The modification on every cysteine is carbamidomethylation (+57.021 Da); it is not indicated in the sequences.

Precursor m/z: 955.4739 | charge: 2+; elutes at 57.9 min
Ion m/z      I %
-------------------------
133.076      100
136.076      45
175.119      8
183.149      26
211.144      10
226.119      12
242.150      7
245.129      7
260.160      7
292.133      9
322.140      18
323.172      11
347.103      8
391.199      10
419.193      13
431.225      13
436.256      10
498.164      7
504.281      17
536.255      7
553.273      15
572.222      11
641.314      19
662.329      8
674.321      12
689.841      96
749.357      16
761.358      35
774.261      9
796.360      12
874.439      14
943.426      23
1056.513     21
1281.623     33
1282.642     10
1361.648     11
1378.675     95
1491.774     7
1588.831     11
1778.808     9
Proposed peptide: TGYPLPPQIFNESQYR (confidence 0.99)
Modified residues: none; Calculated mass: 1908.9370 Da; Backbone bonds with an ion: 9 of 15; Precursor neutral mass: 1908.933 Da; Order taken from the database: T1-Y3, P7-Q8, N11-E12, S13-Y15
Ion assignments: 136.076 immonium Y; 175.119 y1; 183.149 internal PL-CO; 211.144 internal PL; 226.119 internal PQ; 242.150 internal QI; 322.140 b3; 323.172 internal PPQ; 391.199 a4; 419.193 b4; 436.256 internal LPPQ; 553.273 y4; 641.314 y10²⁺; 689.841 y11²⁺; 796.360 y6; 943.426 y7; 1056.513 y8; 1281.623 y10; 1361.648 y11-NH3; 1378.675 y11

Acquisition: The sample material stems from Homo sapiens. Experimental condition: clinical group: histologically normal; time: adult; material: monocytes; extract: basic reversed-phase peptide fractionation; method: basic reversed-phase fractionation, LTQ Orbitrap Elite; fraction: 21. Fragmentation was carried out by HCD.